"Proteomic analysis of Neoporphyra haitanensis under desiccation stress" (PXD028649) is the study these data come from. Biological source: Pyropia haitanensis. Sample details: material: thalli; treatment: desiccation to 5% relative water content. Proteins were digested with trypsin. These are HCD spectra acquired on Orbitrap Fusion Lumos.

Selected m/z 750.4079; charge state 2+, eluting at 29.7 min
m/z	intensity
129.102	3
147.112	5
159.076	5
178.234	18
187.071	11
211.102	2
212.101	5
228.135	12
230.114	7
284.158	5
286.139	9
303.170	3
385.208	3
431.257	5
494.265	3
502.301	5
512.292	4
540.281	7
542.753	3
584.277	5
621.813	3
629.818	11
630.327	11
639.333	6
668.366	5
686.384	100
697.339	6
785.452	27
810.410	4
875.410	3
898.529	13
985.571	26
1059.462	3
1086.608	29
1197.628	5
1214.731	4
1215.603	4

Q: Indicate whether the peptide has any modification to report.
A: Modifications to report: none.

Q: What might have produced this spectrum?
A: GDIQTSLVPSAGGGLK, confident, 99%

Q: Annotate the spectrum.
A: 129.10 -> y1-H2O | 147.11 -> y1 | 159.08 -> int SA | 212.10 -> int QT-H2O | 228.14 -> int GGL | 230.11 -> int QT | 284.16 -> int VPS | 286.14 -> b3 | 431.26 -> y5 | 502.30 -> y6 | 584.28 -> b6-H2O | 668.37 -> y8-H2O | 686.38 -> y8 | 697.34 -> b7-H2O | 785.45 -> y9 | 898.53 -> y10 | 985.57 -> y11 | 1086.61 -> y12 | 1197.63 -> y13-NH3